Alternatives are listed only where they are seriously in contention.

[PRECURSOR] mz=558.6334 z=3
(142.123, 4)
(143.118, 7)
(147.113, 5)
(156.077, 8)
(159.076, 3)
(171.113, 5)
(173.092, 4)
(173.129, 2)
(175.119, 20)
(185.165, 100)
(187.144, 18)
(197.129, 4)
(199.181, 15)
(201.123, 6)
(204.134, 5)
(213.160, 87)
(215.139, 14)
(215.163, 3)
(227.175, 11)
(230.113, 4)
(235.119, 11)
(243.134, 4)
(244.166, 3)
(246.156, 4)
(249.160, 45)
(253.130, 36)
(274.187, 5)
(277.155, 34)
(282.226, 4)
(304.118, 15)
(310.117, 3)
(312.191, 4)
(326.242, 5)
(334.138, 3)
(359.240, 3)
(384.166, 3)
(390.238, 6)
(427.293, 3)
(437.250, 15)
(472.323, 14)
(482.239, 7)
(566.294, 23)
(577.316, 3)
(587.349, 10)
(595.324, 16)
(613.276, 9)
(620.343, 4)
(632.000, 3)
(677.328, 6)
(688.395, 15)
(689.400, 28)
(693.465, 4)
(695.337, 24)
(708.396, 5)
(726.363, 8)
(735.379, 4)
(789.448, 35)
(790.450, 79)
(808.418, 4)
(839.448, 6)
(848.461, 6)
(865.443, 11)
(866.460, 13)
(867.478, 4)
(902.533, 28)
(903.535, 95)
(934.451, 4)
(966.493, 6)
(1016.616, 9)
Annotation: 173.09 b2 | 175.12 y1 | 274.19 y2 | 437.25 y3 | 482.24 b5 | 566.29 y4 | 577.32 b6-H2O | 595.32 b6 | 677.33 y5-H2O | 695.34 y5 | 708.40 b7 | 808.42 y6 | 848.46 b9-H2O | 865.44 y7 | 866.46 b9 | 966.49 y8
Plausible peptides:
  TATHALITGLEEYVR 0.99
Modified residues: none
Chemical formula: C74H120N20O24
Calculated mass: 1672.8784 Da
Precursor error: -0.0 ppm
Intensity explained: 16%
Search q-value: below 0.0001
Species: Bos taurus
Order not fixed by the main ion series: T1-A2, T3-A5
Looks chimeric with: VLITTDLLAR (2+, m/z 557.85): 213.16 b2 | 246.16 y2 | 326.24 b3 | 359.24 y3 | 427.29 b4 | 472.32 y4 | 587.35 y5 | 688.40 y6 | 789.45 y7 | 902.53 y8

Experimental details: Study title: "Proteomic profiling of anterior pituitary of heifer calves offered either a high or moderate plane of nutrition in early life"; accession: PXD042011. Sample organism: Bos taurus. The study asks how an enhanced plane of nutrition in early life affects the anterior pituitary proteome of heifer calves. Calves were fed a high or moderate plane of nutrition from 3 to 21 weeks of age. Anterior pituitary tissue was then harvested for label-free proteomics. The sample: material: anterior pituitary; time: 21 weeks of age. Proteins were digested with trypsin. The spectra come from Q Exactive HF, and fragmentation was by HCD.